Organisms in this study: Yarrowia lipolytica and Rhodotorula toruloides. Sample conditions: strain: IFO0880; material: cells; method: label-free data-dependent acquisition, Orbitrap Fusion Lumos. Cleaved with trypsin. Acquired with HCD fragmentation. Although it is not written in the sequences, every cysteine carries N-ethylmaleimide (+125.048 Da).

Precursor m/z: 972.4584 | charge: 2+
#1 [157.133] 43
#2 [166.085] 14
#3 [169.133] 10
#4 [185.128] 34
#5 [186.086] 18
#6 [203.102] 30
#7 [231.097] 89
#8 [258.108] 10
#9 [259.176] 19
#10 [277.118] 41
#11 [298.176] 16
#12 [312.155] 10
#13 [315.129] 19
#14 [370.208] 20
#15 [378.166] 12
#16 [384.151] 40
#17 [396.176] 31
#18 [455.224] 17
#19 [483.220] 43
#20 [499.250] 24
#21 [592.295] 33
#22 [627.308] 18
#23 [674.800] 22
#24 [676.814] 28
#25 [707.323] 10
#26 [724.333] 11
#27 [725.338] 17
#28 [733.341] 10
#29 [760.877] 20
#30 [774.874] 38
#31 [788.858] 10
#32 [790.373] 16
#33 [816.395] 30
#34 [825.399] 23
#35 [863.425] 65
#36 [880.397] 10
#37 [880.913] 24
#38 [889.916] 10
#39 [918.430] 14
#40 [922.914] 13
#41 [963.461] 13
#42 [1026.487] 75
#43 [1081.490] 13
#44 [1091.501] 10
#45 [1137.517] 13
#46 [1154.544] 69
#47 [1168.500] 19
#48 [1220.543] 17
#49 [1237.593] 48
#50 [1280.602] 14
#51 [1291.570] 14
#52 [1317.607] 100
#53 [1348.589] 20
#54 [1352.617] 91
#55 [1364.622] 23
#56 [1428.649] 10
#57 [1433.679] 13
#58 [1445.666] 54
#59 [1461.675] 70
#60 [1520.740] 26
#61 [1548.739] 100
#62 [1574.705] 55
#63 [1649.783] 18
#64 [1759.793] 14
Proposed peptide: ALGQEQYQYRDPVTEF
Assignment confidence: uncertain, 50%
Competing matches: AIGQEQYQYRDPVTEF [uncertain, 50%]
Leucine and isoleucine cannot be told apart here.
Observed mass: 1942.902 Da
Marked peaks for the leading candidate:
mz,ion
157.13,a2
166.09,y1
185.13,b2
186.09,internal GQ
203.10,internal TE-CO
231.10,internal TE
258.11,internal QE
277.12,y2-H2O
298.18,internal PVT
312.16,internal DPV
315.13,internal GQE
370.21,b4
378.17,y3-H2O
396.18,y3
499.25,b5
592.30,y5
627.31,b6
676.81,b11++
707.32,y6
725.34,b12++
774.87,b13++
790.37,b7
816.40,b14-H2O++
825.40,b14++
863.43,y7
880.40,y14++
880.91,b15-H2O++
889.92,b15++
918.43,b8
963.46,parent-H2O++
1026.49,y8
1081.49,b9
1137.52,y9-NH3
1154.54,y9
1237.59,b10
1317.61,y10
1352.62,b11
1428.65,y11-NH3
1445.67,y11
1520.74,a13
1548.74,b13
1574.71,y12
1649.78,b14
1759.79,y14